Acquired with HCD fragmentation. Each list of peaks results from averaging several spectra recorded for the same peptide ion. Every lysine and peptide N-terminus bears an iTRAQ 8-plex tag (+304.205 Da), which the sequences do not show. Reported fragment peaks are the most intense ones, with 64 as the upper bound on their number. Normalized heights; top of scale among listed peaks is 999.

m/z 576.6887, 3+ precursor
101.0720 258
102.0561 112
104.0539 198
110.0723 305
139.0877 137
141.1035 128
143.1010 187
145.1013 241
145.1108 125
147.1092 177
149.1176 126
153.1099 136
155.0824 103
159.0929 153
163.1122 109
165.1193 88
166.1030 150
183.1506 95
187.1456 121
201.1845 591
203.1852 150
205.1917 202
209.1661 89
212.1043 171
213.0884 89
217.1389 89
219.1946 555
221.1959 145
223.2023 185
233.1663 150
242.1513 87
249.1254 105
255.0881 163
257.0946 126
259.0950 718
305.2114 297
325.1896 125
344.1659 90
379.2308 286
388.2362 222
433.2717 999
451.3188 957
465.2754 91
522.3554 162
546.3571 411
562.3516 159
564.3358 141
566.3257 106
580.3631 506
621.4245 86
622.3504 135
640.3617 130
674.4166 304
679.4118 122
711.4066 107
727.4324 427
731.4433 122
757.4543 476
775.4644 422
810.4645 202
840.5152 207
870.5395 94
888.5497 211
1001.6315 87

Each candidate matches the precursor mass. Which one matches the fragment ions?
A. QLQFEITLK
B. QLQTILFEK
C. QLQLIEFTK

QLQTILFEK, candidate B.

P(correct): 0.99
Annotated peaks: 101.0720: imm. Q, 102.0561: imm. E, 305.2114: intact tag, 433.2717: b1, 451.3188: y1, 546.3571: b2, 562.3516: y2-H2O, 580.3631: y2, 674.4166: b3, 727.4324: y3, 757.4543: b4-H2O, 775.4644: b4, 840.5152: y4, 870.5395: b5-H2O, 888.5497: b5, 1001.6315: b6